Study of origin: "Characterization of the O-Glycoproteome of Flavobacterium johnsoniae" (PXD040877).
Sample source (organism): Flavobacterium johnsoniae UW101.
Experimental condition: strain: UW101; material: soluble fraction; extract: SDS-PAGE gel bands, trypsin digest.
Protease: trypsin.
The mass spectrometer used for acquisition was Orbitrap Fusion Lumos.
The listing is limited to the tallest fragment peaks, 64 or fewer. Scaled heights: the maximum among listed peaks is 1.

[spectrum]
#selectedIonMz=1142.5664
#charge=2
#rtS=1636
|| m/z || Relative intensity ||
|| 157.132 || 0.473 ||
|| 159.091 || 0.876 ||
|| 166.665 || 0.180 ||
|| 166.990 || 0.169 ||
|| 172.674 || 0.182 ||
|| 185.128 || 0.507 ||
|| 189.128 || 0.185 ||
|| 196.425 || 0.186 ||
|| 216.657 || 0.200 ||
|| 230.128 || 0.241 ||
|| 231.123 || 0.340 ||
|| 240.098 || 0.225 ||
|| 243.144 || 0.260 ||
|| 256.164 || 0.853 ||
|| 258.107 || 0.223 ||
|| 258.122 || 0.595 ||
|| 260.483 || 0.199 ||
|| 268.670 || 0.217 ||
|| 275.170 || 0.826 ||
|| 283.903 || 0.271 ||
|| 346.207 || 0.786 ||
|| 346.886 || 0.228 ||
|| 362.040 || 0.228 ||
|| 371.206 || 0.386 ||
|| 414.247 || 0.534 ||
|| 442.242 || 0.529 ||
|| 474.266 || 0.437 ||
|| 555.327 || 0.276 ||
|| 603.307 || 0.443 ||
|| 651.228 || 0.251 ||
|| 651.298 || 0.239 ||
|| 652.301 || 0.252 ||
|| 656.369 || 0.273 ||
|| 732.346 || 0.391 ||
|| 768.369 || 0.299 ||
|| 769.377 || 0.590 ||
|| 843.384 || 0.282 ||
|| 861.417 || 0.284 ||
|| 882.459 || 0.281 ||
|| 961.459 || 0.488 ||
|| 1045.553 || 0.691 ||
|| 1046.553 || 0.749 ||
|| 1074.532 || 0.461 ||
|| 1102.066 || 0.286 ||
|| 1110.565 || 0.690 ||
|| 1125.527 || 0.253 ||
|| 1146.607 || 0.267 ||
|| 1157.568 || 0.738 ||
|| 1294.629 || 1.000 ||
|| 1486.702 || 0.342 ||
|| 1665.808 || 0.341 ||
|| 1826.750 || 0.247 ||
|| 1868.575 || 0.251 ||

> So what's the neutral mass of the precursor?
2283.118 Da, the result of (m/z minus 1.00728) times 2.

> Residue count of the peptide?
20 residues in total.

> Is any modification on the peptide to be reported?
The answer is yes: oxidation on M10.

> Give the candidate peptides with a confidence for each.
1. ALAWLENKHM[+15.9949]LTQEEQAGAK, very strong

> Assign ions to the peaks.
157.132: a2; 159.091: W immonium; 185.128: b2; 230.128: int AW-CO; 240.098: int QE-H2O; 243.144: int NK; 256.164: b3; 258.107: int QE; 258.122: int AW; 275.170: y3; 346.207: y4; 371.206: int LAW; 414.247: a4; 442.242: b4; 474.266: y5; 555.327: b5; 603.307: y6; 732.346: y7; 843.384: y8-NH3; 961.459: y9; 1045.553: b9-H2O; 1046.553: b9-H2O iso1; 1074.532: y10; 1110.565: p-CH4SO 2+; 1146.607: b10-CH4SO; 1157.568: y11-CH4SO; 1294.629: y12-CH4SO; 1665.808: y15-CH4SO

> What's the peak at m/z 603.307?
The peak at m/z 603.307 is assigned to y6, which represents the last 6 residues (EQAGAK), charge 1+.

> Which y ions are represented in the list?
y3, y4, y5, y6, y7, y9 and y10.

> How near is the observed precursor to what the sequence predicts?
The calculated m/z comes out at 1142.5732, for an error of -5.9 ppm.

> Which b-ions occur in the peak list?
b2, b3, b4 and b5.